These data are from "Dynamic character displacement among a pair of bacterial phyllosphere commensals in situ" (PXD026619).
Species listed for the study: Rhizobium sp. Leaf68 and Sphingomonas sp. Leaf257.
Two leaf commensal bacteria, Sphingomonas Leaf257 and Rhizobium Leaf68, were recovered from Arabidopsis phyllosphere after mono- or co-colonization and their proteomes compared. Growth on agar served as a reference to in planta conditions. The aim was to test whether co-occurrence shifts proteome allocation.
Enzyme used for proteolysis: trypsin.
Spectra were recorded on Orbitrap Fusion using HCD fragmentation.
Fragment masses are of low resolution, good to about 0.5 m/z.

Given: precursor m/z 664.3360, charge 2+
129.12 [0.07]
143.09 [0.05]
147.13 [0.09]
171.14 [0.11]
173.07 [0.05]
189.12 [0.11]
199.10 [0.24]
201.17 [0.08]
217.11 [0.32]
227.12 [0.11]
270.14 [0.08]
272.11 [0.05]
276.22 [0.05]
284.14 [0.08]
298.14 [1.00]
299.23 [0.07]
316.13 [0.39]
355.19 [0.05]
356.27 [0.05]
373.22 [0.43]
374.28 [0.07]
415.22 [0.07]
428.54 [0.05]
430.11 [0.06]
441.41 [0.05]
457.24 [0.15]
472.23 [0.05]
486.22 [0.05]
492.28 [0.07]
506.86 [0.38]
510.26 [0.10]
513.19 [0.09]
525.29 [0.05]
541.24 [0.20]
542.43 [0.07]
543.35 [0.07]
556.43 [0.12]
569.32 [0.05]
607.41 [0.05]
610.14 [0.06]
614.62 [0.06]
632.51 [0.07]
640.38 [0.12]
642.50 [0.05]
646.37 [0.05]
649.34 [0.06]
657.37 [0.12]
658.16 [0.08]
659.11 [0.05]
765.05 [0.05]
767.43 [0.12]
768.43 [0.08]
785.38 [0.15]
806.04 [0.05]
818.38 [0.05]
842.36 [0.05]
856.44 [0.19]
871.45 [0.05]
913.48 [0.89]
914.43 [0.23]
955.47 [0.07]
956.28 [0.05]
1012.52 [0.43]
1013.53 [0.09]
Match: DTVVGAQFHPEK (prob. 99%)
Molecular formula: C59H90N16O19
Calculated mass: 1326.6568 Da
Precursor error: +0.5 ppm
Explained intensity: 75%
Protein: Imidazole glycerol phosphate synthase subunit HisH (hisH, A0A7Y7QSX8)
Residues: 173-184
Order taken from the database: D1-T2
Fragment matches: 147.13 (y1) | 276.22 (y2) | 373.22 (y3) | 510.26 (y4) | 657.37 (y5) | 785.38 (y6) | 856.44 (y7) | 913.48 (y8) | 457.24 (y8++) | 1012.52 (y9) | 506.86 (y9++) | 556.43 (y10++) | 217.11 (b2) | 316.13 (b3) | 415.22 (b4) | 472.23 (b5) | 543.35 (b6) | 818.38 (b8) | 955.47 (b9) | 129.12 (y1-H2O) | 355.19 (y3-H2O) | 492.28 (y4-H2O) | 640.38 (y5-NH3) | 767.43 (y6-H2O) | 199.10 (b2-H2O) | 298.14 (b3-H2O) | 525.29 (b6-H2O) | 189.12 (a2) | 374.28 (y3 isotope) | 914.43 (y8 isotope) | 956.28 (b9 isotope) | 1013.53 (y9 isotope)